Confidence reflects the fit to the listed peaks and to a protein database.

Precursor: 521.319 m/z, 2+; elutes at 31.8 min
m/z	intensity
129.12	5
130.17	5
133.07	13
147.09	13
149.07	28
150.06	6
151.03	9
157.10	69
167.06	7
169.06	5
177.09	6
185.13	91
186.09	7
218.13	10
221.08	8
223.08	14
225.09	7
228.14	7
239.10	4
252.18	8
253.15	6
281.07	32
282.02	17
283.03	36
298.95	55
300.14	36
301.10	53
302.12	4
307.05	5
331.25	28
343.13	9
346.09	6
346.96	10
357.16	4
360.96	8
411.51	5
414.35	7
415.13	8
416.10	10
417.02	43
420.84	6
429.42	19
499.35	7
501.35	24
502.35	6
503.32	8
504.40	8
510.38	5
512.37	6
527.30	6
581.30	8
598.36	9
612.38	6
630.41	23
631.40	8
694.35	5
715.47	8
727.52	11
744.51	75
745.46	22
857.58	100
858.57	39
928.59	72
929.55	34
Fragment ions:
y(1) +K	147.09
y(2) +A	218.13
y(3) +L	331.25
y(5) +GI	501.35
y(6) +E	630.41
y(7) +N	744.51
y(8) +L	857.58
y(8) 2+	429.42
y(9) +A	928.59
b(2) +IA	185.13
b(6)	598.36
y(1)-H2O	129.12
y(6)-H2O	612.38
y(7)-NH3	727.52
b(2)-H2O	167.06
b(6)-NH3	581.30
b(7)-NH3	694.35
a(2)	157.10
precursor-H2O 2+	512.37
y(5) isotope	502.35
y(6) isotope	631.40
y(7) isotope	745.46
y(8) isotope	858.57
y(9) isotope	929.55
Peptide call: IALNEGILAK [near certain]
Share of listed intensity explained: 57%
Protein: S-layer domain protein (Ccel_3132, B8I097)
Position in protein: 128-137
Stretches of unproven order: none

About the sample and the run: Sample conditions: organism: Ruminiclostridium cellulolyticum + Desulfovibrio vulgaris + Methanospirillum hungatei + Methanosaeta concilii; strain: H10 + Hildenborough + JF-1 + GP6; material: cells (quad-culture cell pellet); medium: modified VM medium with 10 g/L cellulose. Proteins were proteolysed with trypsin. The peptide ions were fragmented by HCD; the mass spectrometer was LTQ Orbitrap Elite. Fragment m/z values are accurate only to about 0.5.